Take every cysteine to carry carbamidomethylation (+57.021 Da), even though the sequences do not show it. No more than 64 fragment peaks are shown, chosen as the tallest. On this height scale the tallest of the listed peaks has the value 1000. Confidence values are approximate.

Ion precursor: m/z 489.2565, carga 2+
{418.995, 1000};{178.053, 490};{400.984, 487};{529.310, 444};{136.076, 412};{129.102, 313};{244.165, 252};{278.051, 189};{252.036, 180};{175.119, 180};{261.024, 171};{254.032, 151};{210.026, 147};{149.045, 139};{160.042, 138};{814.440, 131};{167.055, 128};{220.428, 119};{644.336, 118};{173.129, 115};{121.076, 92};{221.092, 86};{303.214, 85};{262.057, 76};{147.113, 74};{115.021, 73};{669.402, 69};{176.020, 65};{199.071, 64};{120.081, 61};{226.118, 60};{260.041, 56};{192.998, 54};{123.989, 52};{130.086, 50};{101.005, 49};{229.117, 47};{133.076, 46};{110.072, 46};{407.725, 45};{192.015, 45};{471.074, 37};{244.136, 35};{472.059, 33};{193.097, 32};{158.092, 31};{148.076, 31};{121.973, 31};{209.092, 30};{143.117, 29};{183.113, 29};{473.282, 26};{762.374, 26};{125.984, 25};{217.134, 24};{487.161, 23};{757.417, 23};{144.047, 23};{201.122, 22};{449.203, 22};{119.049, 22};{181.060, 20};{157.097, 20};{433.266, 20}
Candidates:
1. YGIDPEKR [99%]
Modifications: none; Molecular formula: C43H68N12O14; Monoisotopic mass: 976.4978 Da; Precursor mass error: +0.7 ppm; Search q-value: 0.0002; Stretches of unproven order: P5-E6
Peak identities:
{418.995, 1000} = none;{178.053, 490} = none;{400.984, 487} = none;{529.310, 444} = y4;{136.076, 412} = imm Y;{129.102, 313} = none;{244.165, 252} = none;{278.051, 189} = none;{252.036, 180} = none;{175.119, 180} = y1;{261.024, 171} = none;{254.032, 151} = none;{210.026, 147} = none;{149.045, 139} = none;{160.042, 138} = none;{814.440, 131} = y7;{167.055, 128} = none;{220.428, 119} = none;{644.336, 118} = y5;{173.129, 115} = none;{121.076, 92} = none;{221.092, 86} = b2;{303.214, 85} = y2;{262.057, 76} = none;{147.113, 74} = none;{115.021, 73} = none;{669.402, 69} = none;{176.020, 65} = none;{199.071, 64} = none;{120.081, 61} = none;{226.118, 60} = none;{260.041, 56} = none;{192.998, 54} = none;{123.989, 52} = none;{130.086, 50} = none;{101.005, 49} = none;{229.117, 47} = none;{133.076, 46} = none;{110.072, 46} = none;{407.725, 45} = y7(2+);{192.015, 45} = none;{471.074, 37} = none;{244.136, 35} = none;{472.059, 33} = none;{193.097, 32} = a2;{158.092, 31} = y1-NH3;{148.076, 31} = none;{121.973, 31} = none;{209.092, 30} = none;{143.117, 29} = none;{183.113, 29} = none;{473.282, 26} = none;{762.374, 26} = none;{125.984, 25} = none;{217.134, 24} = none;{487.161, 23} = none;{757.417, 23} = y6;{144.047, 23} = none;{201.122, 22} = none;{449.203, 22} = b4;{119.049, 22} = none;{181.060, 20} = none;{157.097, 20} = none;{433.266, 20} = none

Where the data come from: The sample was digested using trypsin. The instrument in this experiment was Orbitrap Fusion. Fragment peaks have been charge-reduced to 1+ wherever their charge could be determined.